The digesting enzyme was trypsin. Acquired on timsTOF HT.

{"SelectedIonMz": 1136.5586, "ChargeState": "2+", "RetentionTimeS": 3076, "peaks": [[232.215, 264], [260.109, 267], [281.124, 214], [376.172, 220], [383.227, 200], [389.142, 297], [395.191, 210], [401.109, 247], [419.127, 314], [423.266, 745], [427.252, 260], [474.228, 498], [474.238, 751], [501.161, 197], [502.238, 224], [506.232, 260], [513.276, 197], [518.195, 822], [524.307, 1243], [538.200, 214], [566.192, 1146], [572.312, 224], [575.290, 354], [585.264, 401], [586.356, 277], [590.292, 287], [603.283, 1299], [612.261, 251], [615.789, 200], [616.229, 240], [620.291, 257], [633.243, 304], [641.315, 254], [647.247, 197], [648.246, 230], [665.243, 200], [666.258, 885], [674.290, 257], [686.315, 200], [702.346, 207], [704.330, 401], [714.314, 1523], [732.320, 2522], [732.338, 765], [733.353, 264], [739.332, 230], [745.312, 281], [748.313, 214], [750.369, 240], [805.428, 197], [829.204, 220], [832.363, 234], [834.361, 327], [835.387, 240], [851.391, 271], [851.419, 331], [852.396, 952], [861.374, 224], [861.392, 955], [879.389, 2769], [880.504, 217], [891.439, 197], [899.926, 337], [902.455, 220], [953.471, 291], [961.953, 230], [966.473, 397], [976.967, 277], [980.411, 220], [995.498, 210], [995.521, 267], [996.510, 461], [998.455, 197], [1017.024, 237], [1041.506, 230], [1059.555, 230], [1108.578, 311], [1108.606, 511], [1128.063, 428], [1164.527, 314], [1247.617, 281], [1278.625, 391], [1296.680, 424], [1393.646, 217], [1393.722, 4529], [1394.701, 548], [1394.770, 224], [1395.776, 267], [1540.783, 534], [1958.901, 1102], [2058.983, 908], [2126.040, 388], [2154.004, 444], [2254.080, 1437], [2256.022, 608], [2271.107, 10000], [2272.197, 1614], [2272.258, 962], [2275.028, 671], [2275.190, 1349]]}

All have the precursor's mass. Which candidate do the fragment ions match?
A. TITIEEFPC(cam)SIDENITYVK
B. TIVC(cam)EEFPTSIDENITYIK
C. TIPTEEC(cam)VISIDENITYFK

It is B, TIVC(cam)EEFPTSIDENITYIK.

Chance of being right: 0.99
Fragment assignments: y3+ 423.27 | b4+ 474.24 | internal VC(cam)EE 518.20 | y4+ 524.31 | internal C(cam)EEF 566.19 | b5-H2O+ 585.26 | b5+ 603.28 | a6+ 704.33 | b6-H2O+ 714.31 | b6+ 732.32 | a7+ 851.39 | b7-H2O+ 861.37 | b7+ 879.39 | y15-NH3++ 891.44 | y15++ 899.93 | y8+ 995.50 | y9+ 1108.58 | prec-NH3++ 1128.06 | b10+ 1164.53 | y11+ 1296.68 | y12+ 1393.72 | y13+ 1540.78 | y16+ 1958.90 | b18+ 2126.04 | y18-NH3+ 2154.00